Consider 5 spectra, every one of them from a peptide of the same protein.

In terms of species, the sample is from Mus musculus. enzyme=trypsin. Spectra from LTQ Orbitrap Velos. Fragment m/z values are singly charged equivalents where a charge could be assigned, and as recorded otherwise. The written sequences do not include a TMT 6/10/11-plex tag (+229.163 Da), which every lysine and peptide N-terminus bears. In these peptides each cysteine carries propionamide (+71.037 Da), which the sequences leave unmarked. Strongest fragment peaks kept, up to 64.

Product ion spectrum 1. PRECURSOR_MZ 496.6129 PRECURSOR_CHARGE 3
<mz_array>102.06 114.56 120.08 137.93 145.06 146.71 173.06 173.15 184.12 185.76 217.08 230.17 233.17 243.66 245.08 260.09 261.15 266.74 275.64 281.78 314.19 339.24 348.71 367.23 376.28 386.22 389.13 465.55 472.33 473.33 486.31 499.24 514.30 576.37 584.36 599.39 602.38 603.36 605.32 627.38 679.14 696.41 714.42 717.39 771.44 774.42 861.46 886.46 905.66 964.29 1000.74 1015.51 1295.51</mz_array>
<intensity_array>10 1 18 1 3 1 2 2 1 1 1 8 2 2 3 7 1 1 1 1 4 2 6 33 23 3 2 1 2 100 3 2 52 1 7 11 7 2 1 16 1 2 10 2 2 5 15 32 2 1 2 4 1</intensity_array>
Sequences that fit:
1. HFISGDEPK: 99%
What each peak is: 102.06 immonium E | 120.08 immonium F | 145.06 int. SG | 173.06 int. GD | 184.12 b1²⁺ | 230.17 whole tag | 245.08 int. DE | 260.09 int. SGD | 314.19 b3²⁺ | 339.24 a1 | 348.71 b4-H2O²⁺ | 367.23 b1 | 376.28 y1 | 386.22 b5²⁺ | 473.33 y2 | 486.31 a2 | 499.24 b7-H2O²⁺ | 514.30 b2 | 584.36 y3-H2O | 599.39 a3 | 602.38 y3 | 627.38 b3 | 696.41 b4-H2O | 714.42 b4 | 717.39 y4 | 771.44 b5 | 774.42 y5 | 861.46 y6 | 886.46 b6 | 1015.51 b7

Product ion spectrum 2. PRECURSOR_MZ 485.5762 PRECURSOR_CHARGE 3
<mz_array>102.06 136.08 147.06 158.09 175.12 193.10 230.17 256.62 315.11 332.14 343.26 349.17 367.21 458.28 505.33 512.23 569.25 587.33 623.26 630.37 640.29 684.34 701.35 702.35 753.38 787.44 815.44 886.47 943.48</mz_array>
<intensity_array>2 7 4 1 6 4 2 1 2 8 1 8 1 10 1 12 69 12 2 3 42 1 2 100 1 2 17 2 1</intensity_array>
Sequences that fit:
1. LDEDLAGYCR: 99%
What each peak is: 102.06 immonium E | 136.08 immonium Y | 158.09 y1-NH3 | 175.12 y1 | 230.17 whole tag | 256.62 y3²⁺ | 332.14 y2-NH3 | 343.26 b1 | 349.17 y2 | 458.28 b2 | 512.23 y3 | 569.25 y4 | 587.33 b3 | 623.26 y5-NH3 | 640.29 y5 | 684.34 b4-H2O | 702.35 b4 | 753.38 y6 | 787.44 a5 | 815.44 b5 | 886.47 b6

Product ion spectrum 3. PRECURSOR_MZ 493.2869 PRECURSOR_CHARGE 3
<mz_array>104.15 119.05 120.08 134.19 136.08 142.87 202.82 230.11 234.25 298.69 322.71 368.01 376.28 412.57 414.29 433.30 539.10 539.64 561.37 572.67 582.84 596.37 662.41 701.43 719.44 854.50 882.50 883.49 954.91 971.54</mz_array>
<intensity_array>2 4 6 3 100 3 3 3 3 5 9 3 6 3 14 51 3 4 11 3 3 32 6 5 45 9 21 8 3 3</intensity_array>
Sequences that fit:
1. AIFTGYYGK: 99%
What each peak is: 120.08 immonium F | 136.08 immonium Y | 298.69 y3²⁺ | 376.28 y1 | 414.29 b2 | 433.30 y2 | 561.37 b3 | 596.37 y3 | 662.41 b4 | 701.43 b5-H2O | 719.44 b5 | 882.50 b6

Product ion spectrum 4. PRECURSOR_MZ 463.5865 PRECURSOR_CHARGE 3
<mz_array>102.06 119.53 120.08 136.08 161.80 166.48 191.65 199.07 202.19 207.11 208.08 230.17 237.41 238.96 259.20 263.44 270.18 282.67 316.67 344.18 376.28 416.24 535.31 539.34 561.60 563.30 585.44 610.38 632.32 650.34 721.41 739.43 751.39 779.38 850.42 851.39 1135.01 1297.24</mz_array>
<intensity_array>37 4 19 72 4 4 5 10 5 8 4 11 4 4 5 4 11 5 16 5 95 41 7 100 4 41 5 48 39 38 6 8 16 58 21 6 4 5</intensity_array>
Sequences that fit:
1. ADFSEAYK: 99%
What each peak is: 102.06 immonium E | 120.08 immonium F | 136.08 immonium Y | 230.17 whole tag | 270.18 y2²⁺ | 376.28 y1 | 416.24 b2 | 535.31 a3 | 539.34 y2 | 563.30 b3 | 610.38 y3 | 632.32 b4-H2O | 650.34 b4 | 721.41 y4-H2O | 739.43 y4 | 751.39 a5 | 779.38 b5 | 850.42 b6

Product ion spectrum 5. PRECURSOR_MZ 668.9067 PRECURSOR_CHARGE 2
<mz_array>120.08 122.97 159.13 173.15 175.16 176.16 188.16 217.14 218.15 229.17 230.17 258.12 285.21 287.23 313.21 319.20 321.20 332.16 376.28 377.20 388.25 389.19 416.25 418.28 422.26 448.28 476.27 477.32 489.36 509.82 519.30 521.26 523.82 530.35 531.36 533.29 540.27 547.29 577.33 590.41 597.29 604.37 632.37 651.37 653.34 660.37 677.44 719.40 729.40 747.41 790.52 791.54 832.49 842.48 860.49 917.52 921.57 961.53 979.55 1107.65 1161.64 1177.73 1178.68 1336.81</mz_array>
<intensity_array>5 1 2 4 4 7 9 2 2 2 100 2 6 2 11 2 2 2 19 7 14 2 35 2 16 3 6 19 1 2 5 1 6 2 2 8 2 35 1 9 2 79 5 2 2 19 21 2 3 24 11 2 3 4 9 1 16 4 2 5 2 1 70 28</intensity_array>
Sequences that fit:
1. WMLSLTK: 99%
What each peak is: 230.17 whole tag | 332.16 int. MLS | 376.28 y1 | 388.25 a1 | 416.25 b1 | 477.32 y2 | 519.30 a2 | 547.29 b2 | 590.41 y3 | 632.37 a3 | 660.37 b3 | 677.44 y4 | 729.40 b4-H2O | 747.41 b4 | 790.52 y5 | 842.48 b5-H2O | 860.49 b5 | 921.57 y6 | 1336.81 p

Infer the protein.
2',3'-cyclic-nucleotide 3'-phosphodiesterase (Cnp, P16330).

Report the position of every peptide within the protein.
ADFSEAYK (94-101), LDEDLAGYCR (103-112), HFISGDEPK (224-232), WMLSLTK (379-385), AIFTGYYGK (391-399).

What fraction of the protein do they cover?
10%, that is 43 of 420 residues.